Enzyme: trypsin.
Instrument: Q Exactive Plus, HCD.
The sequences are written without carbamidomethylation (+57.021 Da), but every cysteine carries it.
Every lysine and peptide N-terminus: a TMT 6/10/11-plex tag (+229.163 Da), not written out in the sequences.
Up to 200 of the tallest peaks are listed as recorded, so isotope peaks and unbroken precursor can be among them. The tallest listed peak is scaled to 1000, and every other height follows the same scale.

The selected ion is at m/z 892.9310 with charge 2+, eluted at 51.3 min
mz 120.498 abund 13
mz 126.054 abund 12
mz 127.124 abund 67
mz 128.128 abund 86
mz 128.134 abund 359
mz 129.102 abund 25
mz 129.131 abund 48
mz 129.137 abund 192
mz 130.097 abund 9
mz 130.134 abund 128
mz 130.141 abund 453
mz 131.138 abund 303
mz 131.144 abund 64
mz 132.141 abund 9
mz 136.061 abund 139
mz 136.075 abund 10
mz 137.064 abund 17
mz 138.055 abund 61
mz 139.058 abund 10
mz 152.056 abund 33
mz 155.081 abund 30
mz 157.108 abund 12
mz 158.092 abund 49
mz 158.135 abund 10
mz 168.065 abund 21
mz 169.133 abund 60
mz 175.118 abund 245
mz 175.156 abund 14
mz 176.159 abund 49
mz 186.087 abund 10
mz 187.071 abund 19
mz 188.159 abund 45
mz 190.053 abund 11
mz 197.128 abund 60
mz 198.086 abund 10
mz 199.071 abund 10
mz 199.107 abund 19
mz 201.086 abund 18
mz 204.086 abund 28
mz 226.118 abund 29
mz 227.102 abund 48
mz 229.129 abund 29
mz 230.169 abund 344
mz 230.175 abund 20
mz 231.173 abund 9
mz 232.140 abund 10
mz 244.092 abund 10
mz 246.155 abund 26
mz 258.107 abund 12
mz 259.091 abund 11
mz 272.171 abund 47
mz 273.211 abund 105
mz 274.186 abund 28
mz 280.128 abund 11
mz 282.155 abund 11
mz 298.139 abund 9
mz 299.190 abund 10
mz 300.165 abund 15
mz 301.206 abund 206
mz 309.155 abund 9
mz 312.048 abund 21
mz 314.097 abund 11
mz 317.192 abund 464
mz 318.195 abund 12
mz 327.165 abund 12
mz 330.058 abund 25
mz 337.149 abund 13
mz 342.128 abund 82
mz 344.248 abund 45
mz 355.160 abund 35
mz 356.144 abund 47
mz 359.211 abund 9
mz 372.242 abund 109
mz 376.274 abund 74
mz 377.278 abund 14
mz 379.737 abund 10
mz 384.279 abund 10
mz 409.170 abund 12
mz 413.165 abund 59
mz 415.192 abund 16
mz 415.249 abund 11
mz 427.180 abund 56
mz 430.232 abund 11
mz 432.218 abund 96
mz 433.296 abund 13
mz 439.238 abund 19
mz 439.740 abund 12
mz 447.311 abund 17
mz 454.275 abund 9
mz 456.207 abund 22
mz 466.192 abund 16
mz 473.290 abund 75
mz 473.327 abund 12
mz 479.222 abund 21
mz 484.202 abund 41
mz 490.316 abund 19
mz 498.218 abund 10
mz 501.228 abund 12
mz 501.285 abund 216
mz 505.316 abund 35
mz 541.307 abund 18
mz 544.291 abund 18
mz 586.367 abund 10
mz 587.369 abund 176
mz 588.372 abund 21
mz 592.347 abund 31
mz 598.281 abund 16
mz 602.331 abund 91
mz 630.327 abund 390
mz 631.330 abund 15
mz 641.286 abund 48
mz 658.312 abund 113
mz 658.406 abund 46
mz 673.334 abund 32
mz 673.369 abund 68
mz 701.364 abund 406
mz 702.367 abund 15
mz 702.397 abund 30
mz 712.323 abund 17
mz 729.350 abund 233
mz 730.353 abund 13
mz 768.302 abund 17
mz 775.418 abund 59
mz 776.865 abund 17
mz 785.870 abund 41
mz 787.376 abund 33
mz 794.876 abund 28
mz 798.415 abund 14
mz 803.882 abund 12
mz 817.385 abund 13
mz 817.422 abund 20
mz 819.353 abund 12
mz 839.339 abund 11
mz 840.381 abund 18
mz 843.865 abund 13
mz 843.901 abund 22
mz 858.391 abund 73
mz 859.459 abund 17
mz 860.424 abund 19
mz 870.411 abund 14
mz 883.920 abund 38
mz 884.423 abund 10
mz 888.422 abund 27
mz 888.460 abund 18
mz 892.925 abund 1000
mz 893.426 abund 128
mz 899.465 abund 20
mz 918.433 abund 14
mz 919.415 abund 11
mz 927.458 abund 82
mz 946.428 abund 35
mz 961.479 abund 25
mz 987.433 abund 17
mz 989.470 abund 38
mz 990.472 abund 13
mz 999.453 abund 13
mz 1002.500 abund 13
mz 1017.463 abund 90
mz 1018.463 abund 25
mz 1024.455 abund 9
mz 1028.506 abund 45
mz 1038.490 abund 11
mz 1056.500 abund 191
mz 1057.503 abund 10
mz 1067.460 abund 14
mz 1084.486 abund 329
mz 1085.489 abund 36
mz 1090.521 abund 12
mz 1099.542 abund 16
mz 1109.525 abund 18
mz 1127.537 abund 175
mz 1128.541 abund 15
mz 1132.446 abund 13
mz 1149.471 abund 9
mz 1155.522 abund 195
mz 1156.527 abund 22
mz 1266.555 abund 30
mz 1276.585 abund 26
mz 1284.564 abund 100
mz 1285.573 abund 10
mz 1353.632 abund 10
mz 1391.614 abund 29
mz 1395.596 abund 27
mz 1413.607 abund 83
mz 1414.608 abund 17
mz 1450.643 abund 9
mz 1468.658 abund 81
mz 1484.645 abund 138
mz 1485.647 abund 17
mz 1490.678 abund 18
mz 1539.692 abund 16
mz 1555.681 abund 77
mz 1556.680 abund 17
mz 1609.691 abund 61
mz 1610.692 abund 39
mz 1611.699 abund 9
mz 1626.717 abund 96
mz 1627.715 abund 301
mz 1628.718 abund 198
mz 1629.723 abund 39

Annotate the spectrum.
| m/z | ion |
|---|---|
| 175.118 | y1 |
| 246.155 | y2 |
| 317.192 | y3 |
| 432.218 | y4 |
| 658.312 | y6 |
| 729.350 | y7 |
| 858.391 | y8 |
| 987.433 | y9 |
| 1084.486 | y10 |
| 1155.522 | y11 |
| 1284.564 | y12 |
| 1413.607 | y13 |
| 1484.645 | y14 |
| 301.206 | b1 |
| 372.242 | b2 |
| 501.285 | b3 |
| 630.327 | b4 |
| 701.364 | b5 |
| 798.415 | b6 |
| 927.458 | b7 |
| 1056.500 | b8 |
| 1127.537 | b9 |
| 1353.632 | b11 |
| 1468.658 | b12 |
| 1539.692 | b13 |
| 157.108 | y1-H2O |
| 158.092 | y1-NH3 |
| 229.129 | y2-NH3 |
| 300.165 | y3-NH3 |
| 415.192 | y4-NH3 |
| 641.286 | y6-NH3 |
| 712.323 | y7-NH3 |
| 840.381 | y8-H2O |
| 1067.460 | y10-NH3 |
| 1266.555 | y12-H2O |
| 1395.596 | y13-H2O |
| 1038.490 | b8-H2O |
| 1109.525 | b9-H2O |
| 1450.643 | b12-H2O |
| 273.211 | a1 |
| 344.248 | a2 |
| 473.290 | a3 |
| 602.331 | a4 |
| 673.369 | a5 |
| 899.465 | a7 |
| 1028.506 | a8 |
| 1099.542 | a9 |
| 883.920 | parent-H2O²⁺ |
| 892.925 | parent²⁺ |
| 187.071 | int DA |
| 199.107 | int PE-CO |
| 201.086 | int AE |
| 227.102 | int PE |
| 258.107 | int DAA |
| 259.091 | int EE |
| 280.128 | int EAP-H2O |
| 298.139 | int EAP |
| 342.128 | int PED |
| 356.144 | int PEE |
| 413.165 | int APED |
| 427.180 | int EEAP |
| 484.202 | int PEDAA |
| 230.169 | whole tag |
| 127.124 | reporter |
| 128.128 | reporter |
| 128.134 | reporter |
| 129.131 | reporter |
| 129.137 | reporter |
| 130.134 | reporter |
| 130.141 | reporter |
| 131.138 | reporter |
| 131.144 | reporter |
| 132.141 | reporter M+1 |
| 231.173 | whole tag M+1 |
| 318.195 | y3 M+1 |
| 631.330 | b4 M+1 |
| 702.367 | b5 M+1 |
| 730.353 | y7 M+1 |
| 884.423 | parent-H2O²⁺ M+1 |
| 893.426 | parent²⁺ M+1 |
| 1057.503 | b8 M+1 |
| 1085.489 | y10 M+1 |
| 1128.541 | b9 M+1 |
| 1156.527 | y11 M+1 |
| 1285.573 | y12 M+1 |
| 1414.608 | y13 M+1 |
| 1485.647 | y14 M+1 |

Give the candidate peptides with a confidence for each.
AAEEAPEEAPEDAAR (confidence 0.99)

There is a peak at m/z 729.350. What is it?
The peak at m/z 729.350 comes from y7, that is, the last 7 residues (APEDAAR), charge 1+.

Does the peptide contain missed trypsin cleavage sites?
None were missed.